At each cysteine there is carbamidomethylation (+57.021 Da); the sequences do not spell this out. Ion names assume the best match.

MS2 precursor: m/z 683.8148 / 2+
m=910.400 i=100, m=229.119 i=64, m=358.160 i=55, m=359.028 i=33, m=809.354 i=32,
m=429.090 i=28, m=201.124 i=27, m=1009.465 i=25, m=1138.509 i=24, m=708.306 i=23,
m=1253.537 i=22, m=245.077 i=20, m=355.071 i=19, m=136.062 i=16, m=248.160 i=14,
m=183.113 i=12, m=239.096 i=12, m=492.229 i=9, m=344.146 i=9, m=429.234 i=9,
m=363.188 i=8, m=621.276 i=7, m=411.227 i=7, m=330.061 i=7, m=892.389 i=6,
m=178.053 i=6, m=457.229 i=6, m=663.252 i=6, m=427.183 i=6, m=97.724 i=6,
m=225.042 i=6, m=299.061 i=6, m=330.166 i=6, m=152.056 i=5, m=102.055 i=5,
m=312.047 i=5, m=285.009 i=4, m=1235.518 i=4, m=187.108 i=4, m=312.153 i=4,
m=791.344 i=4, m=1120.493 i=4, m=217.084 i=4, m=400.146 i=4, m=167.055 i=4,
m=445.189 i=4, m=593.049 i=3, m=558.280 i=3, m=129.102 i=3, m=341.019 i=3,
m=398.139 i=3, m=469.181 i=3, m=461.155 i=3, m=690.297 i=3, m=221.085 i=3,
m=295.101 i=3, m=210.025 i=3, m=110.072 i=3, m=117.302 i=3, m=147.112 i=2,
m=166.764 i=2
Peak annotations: 910.400 (y8), 229.119 (b2), 358.160 (b3), 809.354 (y7), 201.124 (a2), 1009.465 (y9), 1138.509 (y10), 708.306 (y6), 1253.537 (y11), 245.077 (DE internal), 248.160 (y2), 492.229 (y4), 344.146 (DEV internal), 429.234 (a4), 363.188 (y3), 621.276 (y5), 892.389 (y8-18), 457.229 (b4), 330.166 (a3), 102.055 (imm E), 1235.518 (y11-18), 791.344 (y7-18), 1120.493 (y10-18), 217.084 (SE internal), 445.189 (DEVT internal), 558.280 (b5), 129.102 (y1-18), 690.297 (y6-18), 147.112 (y1)
Peptide matches:
  IDEVTTSEEDTK | secure, 99%
Explained intensity: 68%
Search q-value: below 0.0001
Residues the ladder does not order: none

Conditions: This one is from Staphylococcus aureus. The sample: material: cytoplasmic proteins; method: label-free nanoLC-MS/MS. The proteins had been digested by trypsin.